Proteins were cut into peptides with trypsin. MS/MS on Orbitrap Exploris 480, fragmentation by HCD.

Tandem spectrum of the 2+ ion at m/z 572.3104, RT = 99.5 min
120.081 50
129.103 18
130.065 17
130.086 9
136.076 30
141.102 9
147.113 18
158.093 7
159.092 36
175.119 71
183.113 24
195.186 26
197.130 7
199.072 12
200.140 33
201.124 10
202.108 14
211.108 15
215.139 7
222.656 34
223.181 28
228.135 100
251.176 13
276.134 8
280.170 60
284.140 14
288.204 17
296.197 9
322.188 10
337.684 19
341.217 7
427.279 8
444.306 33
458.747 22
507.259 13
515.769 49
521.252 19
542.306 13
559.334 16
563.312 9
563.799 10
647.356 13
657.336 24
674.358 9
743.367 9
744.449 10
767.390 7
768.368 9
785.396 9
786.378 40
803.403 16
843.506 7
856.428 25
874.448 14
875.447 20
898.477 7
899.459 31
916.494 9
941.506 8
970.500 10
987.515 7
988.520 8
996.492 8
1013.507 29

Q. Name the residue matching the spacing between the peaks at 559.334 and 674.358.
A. They sit 115.024 apart, and that matches aspartate (D) (residue mass 115.027).

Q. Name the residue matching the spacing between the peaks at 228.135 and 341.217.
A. A gap of 113.082 fits leucine or isoleucine (L/I), residue mass 113.084.

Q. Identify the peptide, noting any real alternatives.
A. {"INIEDDRIR": "99%"}

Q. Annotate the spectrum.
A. 175.119: y1; 288.204: y2; 444.306: y3; 559.334: y4; 280.170: y4 2+; 674.358: y5; 337.684: y5 2+; 803.403: y6; 916.494: y7; 458.747: y7 2+; 515.769: y8 2+; 228.135: b2; 341.217: b3; 158.093: y1-NH3; 427.279: y3-NH3; 542.306: y4-NH3; 657.336: y5-NH3; 785.396: y6-H2O; 786.378: y6-NH3; 898.477: y7-H2O; 899.459: y7-NH3; 1013.507: y8-NH3; 507.259: y8-NH3 2+; 211.108: b2-NH3; 200.140: a2; 563.799: prec-NH3 2+